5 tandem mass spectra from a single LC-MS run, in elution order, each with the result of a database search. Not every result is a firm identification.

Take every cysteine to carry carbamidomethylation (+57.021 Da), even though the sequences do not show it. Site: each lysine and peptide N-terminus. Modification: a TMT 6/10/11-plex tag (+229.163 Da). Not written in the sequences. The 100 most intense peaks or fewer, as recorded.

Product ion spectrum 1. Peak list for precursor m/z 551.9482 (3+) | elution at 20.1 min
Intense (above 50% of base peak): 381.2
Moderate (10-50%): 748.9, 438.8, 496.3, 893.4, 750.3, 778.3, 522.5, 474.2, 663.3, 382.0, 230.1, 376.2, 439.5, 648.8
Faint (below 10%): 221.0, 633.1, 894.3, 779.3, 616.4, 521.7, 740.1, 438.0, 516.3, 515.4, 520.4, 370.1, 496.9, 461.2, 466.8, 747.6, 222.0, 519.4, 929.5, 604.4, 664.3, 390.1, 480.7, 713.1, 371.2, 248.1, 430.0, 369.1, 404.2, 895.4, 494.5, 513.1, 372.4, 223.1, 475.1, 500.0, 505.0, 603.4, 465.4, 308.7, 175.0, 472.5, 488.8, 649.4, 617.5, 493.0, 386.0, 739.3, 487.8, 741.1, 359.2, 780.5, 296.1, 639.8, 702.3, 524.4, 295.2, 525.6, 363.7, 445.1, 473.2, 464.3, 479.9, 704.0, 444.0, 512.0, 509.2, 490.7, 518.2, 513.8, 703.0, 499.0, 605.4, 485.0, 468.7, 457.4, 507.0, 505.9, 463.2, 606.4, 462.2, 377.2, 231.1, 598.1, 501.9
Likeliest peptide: CASDDDGATRK (probable)
Mods: only the fixed ones
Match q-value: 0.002
Fragment annotation:
376.2 → y(1)
381.2 → y(5)²⁺
438.8 → y(6)²⁺
496.3 → y(7)²⁺
390.1 → b(1)
461.2 → b(2)
663.3 → b(4)
778.3 → b(5)
893.4 → b(6)
750.3 → a(5)
377.2 → y(1) 13C
462.2 → b(2) 13C
664.3 → b(4) 13C
779.3 → b(5) 13C
894.3 → b(6) 13C

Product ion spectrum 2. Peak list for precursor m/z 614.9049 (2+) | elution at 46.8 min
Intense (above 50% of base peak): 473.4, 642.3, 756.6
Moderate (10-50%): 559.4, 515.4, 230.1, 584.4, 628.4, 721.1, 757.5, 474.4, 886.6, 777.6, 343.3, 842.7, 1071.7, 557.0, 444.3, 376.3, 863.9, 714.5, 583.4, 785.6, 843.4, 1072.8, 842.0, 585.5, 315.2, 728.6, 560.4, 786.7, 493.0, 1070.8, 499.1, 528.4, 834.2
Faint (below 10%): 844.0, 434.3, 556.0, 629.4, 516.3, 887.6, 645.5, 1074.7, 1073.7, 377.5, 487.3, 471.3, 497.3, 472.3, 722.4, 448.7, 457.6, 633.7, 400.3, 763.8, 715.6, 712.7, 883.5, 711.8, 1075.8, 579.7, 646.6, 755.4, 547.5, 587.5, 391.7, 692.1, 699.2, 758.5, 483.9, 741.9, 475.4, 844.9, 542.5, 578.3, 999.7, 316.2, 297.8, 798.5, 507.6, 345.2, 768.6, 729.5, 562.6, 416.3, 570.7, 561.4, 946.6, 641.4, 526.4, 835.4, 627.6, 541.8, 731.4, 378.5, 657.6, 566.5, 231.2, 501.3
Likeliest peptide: LTALQPK (probable)
Mods: only the fixed ones
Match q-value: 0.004
Fragment annotation:
376.3 → y(1)
473.4 → y(2)
714.5 → y(4)
785.6 → y(5)
886.6 → y(6)
343.3 → b(1)
444.3 → b(2)
515.4 → b(3)
628.4 → b(4)
756.6 → b(5)
583.4 → y(3)-H2O
584.4 → y(3)-NH3
315.2 → a(1)
416.3 → a(2)
487.3 → a(3)
474.4 → y(2) 13C
516.3 → b(3) 13C
585.5 → y(3)-NH3 13C
629.4 → b(4) 13C
715.6 → y(4) 13C
757.5 → b(5) 13C
887.6 → y(6) 13C

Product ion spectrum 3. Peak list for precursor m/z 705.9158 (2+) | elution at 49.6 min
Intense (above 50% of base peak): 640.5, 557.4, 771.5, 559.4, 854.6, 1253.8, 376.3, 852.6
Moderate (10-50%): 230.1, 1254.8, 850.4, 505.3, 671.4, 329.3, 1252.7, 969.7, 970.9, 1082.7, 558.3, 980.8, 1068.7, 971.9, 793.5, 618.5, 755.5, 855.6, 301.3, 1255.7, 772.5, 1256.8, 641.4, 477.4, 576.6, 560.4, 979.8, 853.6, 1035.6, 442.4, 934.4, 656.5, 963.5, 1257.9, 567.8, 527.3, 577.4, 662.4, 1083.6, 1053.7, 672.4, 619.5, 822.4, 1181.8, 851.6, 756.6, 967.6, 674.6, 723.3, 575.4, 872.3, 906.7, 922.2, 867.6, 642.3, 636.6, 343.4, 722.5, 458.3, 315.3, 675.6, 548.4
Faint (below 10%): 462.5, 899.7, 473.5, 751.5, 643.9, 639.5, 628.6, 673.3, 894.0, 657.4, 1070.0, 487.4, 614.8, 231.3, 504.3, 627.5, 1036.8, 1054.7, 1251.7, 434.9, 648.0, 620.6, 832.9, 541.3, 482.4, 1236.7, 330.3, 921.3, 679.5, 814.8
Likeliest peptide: VIDVDYTK (probable)
Mods: only the fixed ones
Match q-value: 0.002
Fragment annotation:
376.3 → y(1)
477.4 → y(2)
640.5 → y(3)
755.5 → y(4)
854.6 → y(5)
969.7 → y(6)
1082.7 → y(7)
329.3 → b(1)
442.4 → b(2)
557.4 → b(3)
656.5 → b(4)
771.5 → b(5)
1035.6 → b(7)
301.3 → a(1)
558.3 → b(3) 13C
641.4 → y(3) 13C
657.4 → b(4) 13C
756.6 → y(4) 13C
772.5 → b(5) 13C
855.6 → y(5) 13C
1036.8 → b(7) 13C
1083.6 → y(7) 13C

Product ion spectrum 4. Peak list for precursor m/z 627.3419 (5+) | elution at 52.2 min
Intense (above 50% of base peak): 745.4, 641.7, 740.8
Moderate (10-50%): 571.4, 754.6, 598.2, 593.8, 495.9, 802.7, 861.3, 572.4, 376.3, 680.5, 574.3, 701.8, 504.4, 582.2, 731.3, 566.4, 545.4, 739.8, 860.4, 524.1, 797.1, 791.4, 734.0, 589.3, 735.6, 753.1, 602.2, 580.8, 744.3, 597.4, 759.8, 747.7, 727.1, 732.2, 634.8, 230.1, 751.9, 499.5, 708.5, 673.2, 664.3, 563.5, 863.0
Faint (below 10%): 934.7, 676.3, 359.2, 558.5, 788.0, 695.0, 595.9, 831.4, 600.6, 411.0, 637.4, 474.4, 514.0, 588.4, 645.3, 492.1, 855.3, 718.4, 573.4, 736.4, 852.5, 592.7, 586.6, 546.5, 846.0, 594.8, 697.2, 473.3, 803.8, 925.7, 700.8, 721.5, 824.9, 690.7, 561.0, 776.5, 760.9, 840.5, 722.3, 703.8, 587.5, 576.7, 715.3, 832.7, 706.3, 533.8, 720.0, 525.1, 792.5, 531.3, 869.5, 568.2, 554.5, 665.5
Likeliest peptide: unknown

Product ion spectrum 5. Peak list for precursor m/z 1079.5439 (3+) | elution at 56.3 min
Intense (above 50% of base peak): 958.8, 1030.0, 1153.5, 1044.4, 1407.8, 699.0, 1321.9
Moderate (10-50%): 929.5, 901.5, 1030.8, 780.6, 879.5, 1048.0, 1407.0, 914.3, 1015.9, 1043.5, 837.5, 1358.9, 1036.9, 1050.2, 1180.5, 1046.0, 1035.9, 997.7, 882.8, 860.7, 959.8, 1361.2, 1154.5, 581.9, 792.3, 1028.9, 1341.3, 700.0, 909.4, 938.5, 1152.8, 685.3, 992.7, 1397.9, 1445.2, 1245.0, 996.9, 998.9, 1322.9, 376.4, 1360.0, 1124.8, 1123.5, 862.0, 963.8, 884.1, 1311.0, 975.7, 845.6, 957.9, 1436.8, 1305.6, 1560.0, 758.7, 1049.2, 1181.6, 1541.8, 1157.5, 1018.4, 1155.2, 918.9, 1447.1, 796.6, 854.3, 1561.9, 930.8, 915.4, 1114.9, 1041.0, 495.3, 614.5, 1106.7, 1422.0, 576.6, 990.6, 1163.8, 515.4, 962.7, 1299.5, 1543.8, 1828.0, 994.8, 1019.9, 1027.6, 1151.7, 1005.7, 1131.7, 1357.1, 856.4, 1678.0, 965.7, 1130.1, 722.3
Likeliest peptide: SAKDQYMNYLQDNTNLENEMK (probable)
Mods: only the fixed ones
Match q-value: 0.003
Fragment annotation:
376.4 → y(1)
879.5 → y(5)
992.7 → y(6)
1106.7 → y(7)
1321.9 → y(9)
1436.8 → y(10)
1678.0 → y(12)
1043.5 → y(15)²⁺
860.7 → b(4)
1151.7 → b(6)
576.6 → b(6)²⁺
699.0 → b(8)²⁺
780.6 → b(9)²⁺
958.8 → b(12)²⁺
1015.9 → b(13)²⁺
1541.8 → b(9)-H2O
1322.9 → y(9) 13C

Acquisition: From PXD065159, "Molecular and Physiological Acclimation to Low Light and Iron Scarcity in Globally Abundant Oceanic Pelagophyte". Material from Pelagomonas calceolata was analysed. Conditions of this sample: strain: CCMP1756; material: cells; medium: Aquil synthetic seawater; mixed conditions: iron replete, deplete and resupply at high and low light, day and night, plus pooled reference; fraction: 9. The peptides come from proteins digested with trypsin. The instrument was LTQ Orbitrap Velos, and the fragmentation method was CID. The fragment scans are low resolution (about ±0.5 m/z).